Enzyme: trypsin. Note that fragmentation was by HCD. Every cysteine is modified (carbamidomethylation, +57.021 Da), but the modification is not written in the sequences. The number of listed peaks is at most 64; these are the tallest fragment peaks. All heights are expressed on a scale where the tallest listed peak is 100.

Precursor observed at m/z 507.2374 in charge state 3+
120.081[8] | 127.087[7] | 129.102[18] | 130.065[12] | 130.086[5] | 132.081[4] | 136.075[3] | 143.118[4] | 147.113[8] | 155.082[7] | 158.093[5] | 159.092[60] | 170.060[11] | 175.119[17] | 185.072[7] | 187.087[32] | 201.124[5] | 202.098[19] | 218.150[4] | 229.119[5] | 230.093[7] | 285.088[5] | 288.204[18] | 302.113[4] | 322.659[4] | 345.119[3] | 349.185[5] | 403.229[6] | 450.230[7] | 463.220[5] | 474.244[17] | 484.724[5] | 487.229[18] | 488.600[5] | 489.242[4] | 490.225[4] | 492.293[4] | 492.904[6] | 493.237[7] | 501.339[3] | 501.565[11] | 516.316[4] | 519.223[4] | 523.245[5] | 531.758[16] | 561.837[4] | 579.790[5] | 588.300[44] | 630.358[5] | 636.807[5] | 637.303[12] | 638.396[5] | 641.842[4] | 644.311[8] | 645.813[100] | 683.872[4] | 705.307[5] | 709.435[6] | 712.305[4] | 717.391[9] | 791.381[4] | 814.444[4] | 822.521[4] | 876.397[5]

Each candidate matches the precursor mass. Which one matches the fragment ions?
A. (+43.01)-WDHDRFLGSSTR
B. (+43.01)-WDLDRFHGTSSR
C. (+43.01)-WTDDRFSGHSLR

Answer: B
Compare the matched b and y ions: 6 for A, 13 for B and 4 for C.

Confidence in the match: almost certain
Peak labels:
  120.081 imm(F)
  158.093 y1-NH3
  159.092 imm(W)
  175.119 y1
  201.124 int. DL-CO
  202.098 a1
  229.119 int. DL
  230.093 b1
  322.659 y6++
  345.119 b2
  349.185 y3
  450.230 y4
  474.244 y8++
  489.242 y5-H2O
  490.225 y5-NH3
  501.565 precursor-NH3+++
  523.245 y9-NH3++
  531.758 y9++
  579.790 y10-NH3++
  588.300 y10++
  636.807 y11-H2O++
  637.303 y11-NH3++
  644.311 y6
  645.813 y11++
  712.305 b5-NH3
  791.381 y7
  876.397 b6